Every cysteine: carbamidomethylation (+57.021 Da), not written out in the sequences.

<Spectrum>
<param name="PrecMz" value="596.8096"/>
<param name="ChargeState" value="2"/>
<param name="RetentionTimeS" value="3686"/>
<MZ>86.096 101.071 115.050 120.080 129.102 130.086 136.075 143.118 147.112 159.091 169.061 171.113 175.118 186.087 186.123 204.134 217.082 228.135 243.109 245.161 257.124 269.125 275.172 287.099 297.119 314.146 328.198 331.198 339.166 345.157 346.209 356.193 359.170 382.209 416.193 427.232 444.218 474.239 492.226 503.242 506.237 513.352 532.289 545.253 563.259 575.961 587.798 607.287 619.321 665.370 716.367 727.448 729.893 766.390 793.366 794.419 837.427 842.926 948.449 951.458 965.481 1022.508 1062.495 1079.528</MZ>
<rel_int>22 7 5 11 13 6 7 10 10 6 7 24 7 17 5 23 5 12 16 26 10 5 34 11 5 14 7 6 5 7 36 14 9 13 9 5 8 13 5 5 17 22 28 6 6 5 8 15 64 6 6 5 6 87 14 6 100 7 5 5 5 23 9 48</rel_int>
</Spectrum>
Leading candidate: LGGQAFSWAAGK
Match probability: 0.99
Other possibilities: none found
Mods: none | Elemental formula: C55H81N15O15 | Monoisotopic mass: 1191.6037 Da | Precursor mass error: +0.8 ppm | Protein's organism: Pisum sativum | Precursor neutral mass: 1191.605 Da
Identified fragments: y1+ +K (147.11), y2+ +G (204.13), y3+ +A (275.17), y4+ +A (346.21), y5+ +W (532.29), y6+ +S (619.32), y7+ +F (766.39), y8+ +A (837.43), y9+ +Q (965.48), y10+ +G (1022.51), y11+ +G (1079.53), b2+ +LG (171.11), b3+ +G (228.14), b4+ +Q (356.19), b5+ +A (427.23), y1-H2O+ (129.10), y1-NH3+ (130.09), y2-H2O+ (186.12), y4-H2O+ (328.20), y9-H2O++ (474.24), y10-NH3++ (503.24), y11-NH3+ (1062.50), b4-NH3+ (339.17), a2+ (143.12), int(GG) (115.05), int(GQ) (186.09), int(GGQ) (243.11), int(GQA) (257.12), int(GGQA) (314.15), int(SWA) (345.16), int(SWAA) (416.19), int(AFSW) (492.23), imm(L/I) (86.10), imm(Q) (101.07), imm(F) (120.08), imm(W) (159.09)

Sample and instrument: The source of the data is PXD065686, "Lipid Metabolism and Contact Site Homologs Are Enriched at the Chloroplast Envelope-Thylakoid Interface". The sample originates from Lathyrus oleraceus. Sample details: material: chloroplast membrane fraction; extract: sucrose gradient membrane fraction, in-gel tryptic digest. Protease used: trypsin. Instrument = Orbitrap Eclipse.